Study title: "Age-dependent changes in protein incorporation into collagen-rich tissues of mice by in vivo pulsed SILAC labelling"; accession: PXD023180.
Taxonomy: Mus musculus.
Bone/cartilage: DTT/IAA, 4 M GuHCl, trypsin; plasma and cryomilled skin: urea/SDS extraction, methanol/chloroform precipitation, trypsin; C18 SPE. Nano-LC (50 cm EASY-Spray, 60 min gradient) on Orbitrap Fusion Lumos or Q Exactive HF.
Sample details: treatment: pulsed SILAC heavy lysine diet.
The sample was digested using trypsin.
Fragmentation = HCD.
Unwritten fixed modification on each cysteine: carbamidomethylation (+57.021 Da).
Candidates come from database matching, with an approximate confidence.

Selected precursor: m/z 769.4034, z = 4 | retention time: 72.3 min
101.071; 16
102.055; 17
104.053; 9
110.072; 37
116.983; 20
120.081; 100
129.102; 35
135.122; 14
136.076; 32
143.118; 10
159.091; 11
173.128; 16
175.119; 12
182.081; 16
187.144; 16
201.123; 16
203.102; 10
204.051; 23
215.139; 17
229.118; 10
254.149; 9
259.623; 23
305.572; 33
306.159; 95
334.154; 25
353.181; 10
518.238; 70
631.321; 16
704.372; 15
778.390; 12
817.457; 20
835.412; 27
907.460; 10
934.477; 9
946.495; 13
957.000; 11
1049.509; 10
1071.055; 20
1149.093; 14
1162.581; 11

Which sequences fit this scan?
LDRVYGIENQDFLLHVLDVGFLPDMR
Estimated confidence: very strong

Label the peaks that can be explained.
101.071 (imm(Q)), 102.055 (imm(E)), 104.053 (imm(M)), 110.072 (imm(H)), 120.081 (imm(F)), 136.076 (imm(Y)), 175.119 (y1), 201.123 (a2), 229.118 (b2), 259.623 (y4++), 306.159 (y2), 518.238 (y4), 631.321 (y5), 704.372 (b6), 778.390 (y6), 817.457 (b7), 835.412 (y7), 907.460 (b15++), 934.477 (y8), 946.495 (b8), 957.000 (b16++), 1049.509 (y9), 1071.055 (b18++), 1149.093 (b20++), 1162.581 (y10)